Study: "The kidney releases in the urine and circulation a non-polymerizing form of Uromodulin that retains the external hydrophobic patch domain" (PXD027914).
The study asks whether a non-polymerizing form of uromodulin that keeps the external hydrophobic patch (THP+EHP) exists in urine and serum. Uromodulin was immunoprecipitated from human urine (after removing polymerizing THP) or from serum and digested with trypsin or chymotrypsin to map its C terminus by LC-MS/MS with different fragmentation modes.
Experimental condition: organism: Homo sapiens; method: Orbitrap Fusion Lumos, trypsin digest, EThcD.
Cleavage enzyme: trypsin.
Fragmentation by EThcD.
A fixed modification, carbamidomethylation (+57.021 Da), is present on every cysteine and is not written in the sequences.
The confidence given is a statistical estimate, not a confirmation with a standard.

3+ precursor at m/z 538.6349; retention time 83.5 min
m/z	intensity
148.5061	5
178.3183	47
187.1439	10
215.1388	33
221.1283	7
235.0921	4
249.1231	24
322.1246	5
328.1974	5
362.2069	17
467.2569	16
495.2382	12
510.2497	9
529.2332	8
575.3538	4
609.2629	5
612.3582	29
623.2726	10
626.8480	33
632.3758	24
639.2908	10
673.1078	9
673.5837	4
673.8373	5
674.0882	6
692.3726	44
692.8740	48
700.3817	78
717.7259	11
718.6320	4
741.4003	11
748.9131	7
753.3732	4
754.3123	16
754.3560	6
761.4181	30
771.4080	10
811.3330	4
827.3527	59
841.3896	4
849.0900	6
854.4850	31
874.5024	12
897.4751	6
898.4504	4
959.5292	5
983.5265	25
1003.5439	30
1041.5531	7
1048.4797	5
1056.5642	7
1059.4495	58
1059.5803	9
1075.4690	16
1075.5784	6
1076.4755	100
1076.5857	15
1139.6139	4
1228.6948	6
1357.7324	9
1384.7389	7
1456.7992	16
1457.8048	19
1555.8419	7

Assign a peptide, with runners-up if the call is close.
1. TLFPVGELEKPEVR (99%)

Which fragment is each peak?
a2 at 187.14; b2 at 215.14; b3 at 362.21; y12^3+ at 467.26; c5 at 575.35; z5 at 612.36; y11^2+ at 626.85; c6 at 632.38; z12^2+ at 692.37; z12^2+ M+1 at 692.87; y12^2+ at 700.38; z6 at 741.40; z13^2+ at 748.91; c7 at 761.42; z7 at 854.49; c8 at 874.50; z8 at 983.53; c9 at 1003.54; z9+1 at 1041.55; y9 at 1056.56; z10 at 1139.61; c11 at 1228.69; c12 at 1357.73; z12+1 at 1384.74; c13 at 1456.80; c13 M+1 at 1457.80